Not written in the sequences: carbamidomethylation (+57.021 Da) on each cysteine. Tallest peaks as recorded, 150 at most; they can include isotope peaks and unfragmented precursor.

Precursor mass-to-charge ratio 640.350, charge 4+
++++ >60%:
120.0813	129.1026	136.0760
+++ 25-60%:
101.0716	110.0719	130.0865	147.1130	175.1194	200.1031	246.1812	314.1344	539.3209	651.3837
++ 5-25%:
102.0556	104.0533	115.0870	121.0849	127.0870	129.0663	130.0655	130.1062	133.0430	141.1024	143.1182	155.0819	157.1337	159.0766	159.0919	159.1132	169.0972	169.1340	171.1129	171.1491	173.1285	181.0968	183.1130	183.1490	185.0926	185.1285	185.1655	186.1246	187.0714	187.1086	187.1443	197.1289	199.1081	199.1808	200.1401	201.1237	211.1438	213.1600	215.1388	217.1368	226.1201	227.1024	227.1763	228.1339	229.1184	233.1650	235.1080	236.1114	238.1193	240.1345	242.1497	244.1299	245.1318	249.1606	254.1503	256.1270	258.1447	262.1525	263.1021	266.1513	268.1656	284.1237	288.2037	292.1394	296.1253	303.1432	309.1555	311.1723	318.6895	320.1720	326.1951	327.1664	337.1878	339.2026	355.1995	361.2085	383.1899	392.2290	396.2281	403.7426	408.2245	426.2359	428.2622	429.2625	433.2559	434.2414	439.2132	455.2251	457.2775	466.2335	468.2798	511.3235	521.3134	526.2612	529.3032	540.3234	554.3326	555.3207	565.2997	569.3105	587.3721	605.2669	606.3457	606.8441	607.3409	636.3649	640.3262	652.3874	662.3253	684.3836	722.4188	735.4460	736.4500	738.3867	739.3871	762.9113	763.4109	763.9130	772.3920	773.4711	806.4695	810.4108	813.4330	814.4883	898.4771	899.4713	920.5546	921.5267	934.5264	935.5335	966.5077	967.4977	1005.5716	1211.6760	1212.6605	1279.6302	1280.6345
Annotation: 147.1130 [y1] | 246.1812 [y2] | 361.2085 [y3] | 587.3721 [y5] | 773.4711 [y7] | 920.5546 [y8] | 529.3032 [y9^2+] | 1211.6760 [y11] | 606.3457 [y11^2+] | 762.9113 [y14^2+] | 169.0972 [b2] | 256.1270 [b3] | 355.1995 [b4] | 426.2359 [b5] | 539.3209 [b6] | 636.3649 [b7] | 735.4460 [b8] | 806.4695 [b9] | 129.1026 [y1-H2O] | 130.0865 [y1-NH3] | 238.1193 [b3-H2O] | 337.1878 [b4-H2O] | 408.2245 [b5-H2O] | 521.3134 [b6-H2O] | 141.1024 [a2] | 228.1339 [a3] | 511.3235 [a6] | 240.1345 [int(SVA-H2O)] | 258.1447 [int(SVA)] | 268.1656 [int(PVA)] | 292.1394 [int(PGH)] | 296.1253 [int(PTD-H2O)] | 314.1344 [int(PTD)] | 439.2132 [int(PGHF)] | 468.2798 [int(PSVAL)] | 605.2669 [int(PTDPGH)] | 110.0719 [H immonium] | 120.0813 [F immonium] | 121.0849 [F immonium 13C] | 130.1062 [y1-H2O 13C] | 540.3234 [b6 13C] | 606.8441 [y11^2+ 13C] | 607.3409 [y11^2+ 13C2] | 736.4500 [b8 13C] | 763.4109 [y14^2+ 13C] | 763.9130 [y14^2+ 13C2]
Ranking:
#1 APSVALPVAQ[Deamidated]VPTDPGHFSVLLDVK - 65%
#2 APSVALPVAQVPTDPGHFSVLLDVK as its M+1 isotope - 35%
Protein's organism: Homo sapiens | Precursor neutral mass: 2557.371 Da

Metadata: Sample from Homo sapiens. Experimental condition: material: breast tumor biopsy tissue; clinical group: breast adenocarcinoma. The digestion used trypsin. How were the ions fragmented? By HCD.